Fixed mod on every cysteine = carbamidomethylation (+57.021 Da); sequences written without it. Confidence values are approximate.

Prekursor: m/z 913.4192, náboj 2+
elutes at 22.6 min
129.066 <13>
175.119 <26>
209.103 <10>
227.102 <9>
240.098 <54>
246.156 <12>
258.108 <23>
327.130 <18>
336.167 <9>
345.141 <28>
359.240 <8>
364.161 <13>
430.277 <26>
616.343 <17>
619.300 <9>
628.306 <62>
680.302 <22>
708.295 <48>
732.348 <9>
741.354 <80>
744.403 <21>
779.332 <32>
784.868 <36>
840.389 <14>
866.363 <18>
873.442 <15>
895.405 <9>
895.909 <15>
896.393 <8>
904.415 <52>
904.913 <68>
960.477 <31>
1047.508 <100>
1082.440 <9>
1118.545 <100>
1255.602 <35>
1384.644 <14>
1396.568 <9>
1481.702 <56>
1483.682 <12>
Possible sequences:
  [Acetyl]-SQSPEHASSEQGEALAR - confident, 99%
Modified residues: acetylation on the N-terminus
Calculated monoisotopic mass: 1824.8238 Da
Bond coverage: 14 of 16
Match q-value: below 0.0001
Taxon: Frankia alni
Neutral mass: 1824.824 Da
Peak assignments: 1118.55 (y11), 1047.51 (y10), 741.35 (y14^2+), 904.91 (precursor-NH3^2+), 628.31 (y12^2+), 1481.70 (y14), 240.10 (b2-H2O), 904.42 (precursor-H2O^2+), 708.30 (b6), 784.87 (y15^2+), 1255.60 (y12), 779.33 (b7), 960.48 (y9), 345.14 (b3), 175.12 (y1), 430.28 (y4), 258.11 (b2), 680.30 (a6), 744.40 (y7), 327.13 (b3-H2O), 866.36 (b8), 616.34 (y6), 873.44 (y8), 840.39 (y16-NH3^2+), 1384.64 (y13), 364.16 (PEH internal), 246.16 (y2), 209.10 (HA internal), 732.35 (y14-H2O^2+), 1396.57 (b13), 619.30 (y12-H2O^2+), 227.10 (PE internal), 1082.44 (b10), 359.24 (y3)

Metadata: The sample was obtained from Frankia alni ACN14a. Experimental condition: strain: ACN14a. Protease used: trypsin. Mass spectrometer used: Q Exactive.